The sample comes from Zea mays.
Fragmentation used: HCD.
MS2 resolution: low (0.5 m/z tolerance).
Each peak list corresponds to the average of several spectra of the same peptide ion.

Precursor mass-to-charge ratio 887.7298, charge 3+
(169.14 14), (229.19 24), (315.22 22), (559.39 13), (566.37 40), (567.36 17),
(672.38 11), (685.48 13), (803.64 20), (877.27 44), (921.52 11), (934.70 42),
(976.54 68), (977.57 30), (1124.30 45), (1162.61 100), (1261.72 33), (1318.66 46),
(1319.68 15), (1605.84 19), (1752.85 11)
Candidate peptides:
- GLMLDTYDFDNDVWLC(cam)HSFQGK	90%
Molecular formula: C119H169N29O37S2
Interpreted peaks:
(169.14 14) ?, (229.19 24) ?, (315.22 22) y3-NH3, (559.39 13) ?, (566.37 40) y5, (567.36 17) y5 13C,
(672.38 11) ?, (685.48 13) y6-H2O, (803.64 20) y13(2+), (877.27 44) y14(2+), (921.52 11) ?, (934.70 42) y15(2+),
(976.54 68) y8, (977.57 30) y8 13C, (1124.30 45) y18(2+), (1162.61 100) y9, (1261.72 33) y10, (1318.66 46) ?,
(1319.68 15) ?, (1605.84 19) y13, (1752.85 11) y14